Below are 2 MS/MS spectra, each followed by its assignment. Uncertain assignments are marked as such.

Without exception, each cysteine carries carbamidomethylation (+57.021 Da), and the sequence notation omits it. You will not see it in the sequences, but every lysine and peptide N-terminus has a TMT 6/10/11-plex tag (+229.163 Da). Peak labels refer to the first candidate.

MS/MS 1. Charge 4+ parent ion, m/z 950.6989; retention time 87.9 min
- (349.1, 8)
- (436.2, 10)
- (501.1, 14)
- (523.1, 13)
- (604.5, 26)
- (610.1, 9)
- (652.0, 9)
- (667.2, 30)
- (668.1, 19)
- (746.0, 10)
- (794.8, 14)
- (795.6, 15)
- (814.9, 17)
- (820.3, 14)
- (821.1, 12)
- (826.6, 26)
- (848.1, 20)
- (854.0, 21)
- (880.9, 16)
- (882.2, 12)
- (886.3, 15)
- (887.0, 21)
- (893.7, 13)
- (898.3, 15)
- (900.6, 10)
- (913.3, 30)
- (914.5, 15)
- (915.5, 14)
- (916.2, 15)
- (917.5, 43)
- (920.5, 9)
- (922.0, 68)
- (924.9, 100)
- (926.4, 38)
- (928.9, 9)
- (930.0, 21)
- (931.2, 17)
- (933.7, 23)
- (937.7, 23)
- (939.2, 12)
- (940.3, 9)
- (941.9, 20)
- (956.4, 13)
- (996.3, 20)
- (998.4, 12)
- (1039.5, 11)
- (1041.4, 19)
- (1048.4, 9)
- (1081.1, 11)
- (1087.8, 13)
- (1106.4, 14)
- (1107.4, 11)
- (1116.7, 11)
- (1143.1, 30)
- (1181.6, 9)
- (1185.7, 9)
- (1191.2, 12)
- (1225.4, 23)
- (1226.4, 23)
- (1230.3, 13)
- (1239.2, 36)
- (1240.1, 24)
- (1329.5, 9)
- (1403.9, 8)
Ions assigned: y3 +SSR = 349.1; y4 +S = 436.2; y5 +S = 523.1; y6 +S = 610.1; y7 +G = 667.2; y9 +SQ = 882.2; y10 +G = 939.2; y11 +G = 996.3; y12 +F = 1143.1; y22^2 = 1106.4; y25^2 +PPA = 1239.2; b3 +SLA = 501.1; b7 = 913.3; b17-H3PO4^2 = 937.7; b8 or b18-H2O^2 = 1041.4; y26^2 or b23^2 = 1329.5; parent-H3PO4^4 = 926.4; b7 iso1 = 914.5; y10 iso1 = 940.3
Peptide matches:
1) SLAPESVQTT[Phospho]PPAPSAQQTWAQAFGGSQGSSSSSR (75%)
2) SLAPESVQT[Phospho]TPPAPSAQQTWAQAFGGSQGSSSSSR (20%)
The fragments leave the site open.
Observed mass: 3798.766 Da

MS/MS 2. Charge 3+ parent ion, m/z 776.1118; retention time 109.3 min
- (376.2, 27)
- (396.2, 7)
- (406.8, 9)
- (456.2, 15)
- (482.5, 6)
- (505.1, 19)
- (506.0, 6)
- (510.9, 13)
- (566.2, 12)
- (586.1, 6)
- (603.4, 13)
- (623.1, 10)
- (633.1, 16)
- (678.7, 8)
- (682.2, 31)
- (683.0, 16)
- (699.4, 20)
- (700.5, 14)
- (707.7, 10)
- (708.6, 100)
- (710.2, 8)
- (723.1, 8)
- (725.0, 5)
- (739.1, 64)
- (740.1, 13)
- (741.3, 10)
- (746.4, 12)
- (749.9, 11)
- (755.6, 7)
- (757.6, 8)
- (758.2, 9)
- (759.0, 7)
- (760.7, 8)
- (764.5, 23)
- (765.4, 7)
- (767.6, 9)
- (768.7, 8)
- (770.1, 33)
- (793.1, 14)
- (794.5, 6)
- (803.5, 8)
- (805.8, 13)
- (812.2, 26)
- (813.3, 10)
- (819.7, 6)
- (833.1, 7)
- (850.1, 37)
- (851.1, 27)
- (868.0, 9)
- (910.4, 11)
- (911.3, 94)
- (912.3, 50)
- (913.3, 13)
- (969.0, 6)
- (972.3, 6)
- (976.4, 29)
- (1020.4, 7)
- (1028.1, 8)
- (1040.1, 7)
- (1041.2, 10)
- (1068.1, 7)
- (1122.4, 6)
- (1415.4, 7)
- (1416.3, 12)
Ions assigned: y2 +EK = 505.1; y3 +Q = 633.1; y4 +C = 793.1; y5 +G = 850.1; y7 +GL = 1020.4; y9^2 +GQ = 603.4; y11 +PL = 1415.4; y11^2 = 708.6; y12^2 +V = 757.6; b3 +EQV = 586.1; b5 +LL = 812.2; b6^2 +V = 456.2; b11^2 = 682.2; b12^2 +L = 739.1; b13^2 +G = 767.6; y5-NH3 = 833.1; b6 or b15^2 = 911.3; b16^2 or y16-NH3^2 = 976.4; parent-H2O^3 = 770.1; y2 iso1 = 506.0; b5 iso1 = 813.3
Peptide matches:
1) EQVLLVPLGQGLGCQEK (99%)
Modifications: only the fixed ones
Molecular formula: C97[13C]8H178N24[15N]2O30S
Theoretical neutral mass: 2325.3132 Da
Backbone bonds with an ion: 10 of 16
Observed mass: 2325.314 Da
Order not shown by the fragments: E1-V3, P7-L8, G9-Q10, E16-K17

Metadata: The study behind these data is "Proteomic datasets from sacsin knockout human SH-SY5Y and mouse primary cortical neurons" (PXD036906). Sample source (organism): Mus musculus. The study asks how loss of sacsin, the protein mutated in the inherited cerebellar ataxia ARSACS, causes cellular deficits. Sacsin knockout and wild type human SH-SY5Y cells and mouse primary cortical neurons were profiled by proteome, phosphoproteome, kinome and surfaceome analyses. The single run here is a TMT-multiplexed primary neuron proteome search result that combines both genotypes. Digestion of the proteins employed trypsin. Ion dissociation was performed by CID. Expect fragment mass errors of up to 0.5 m/z.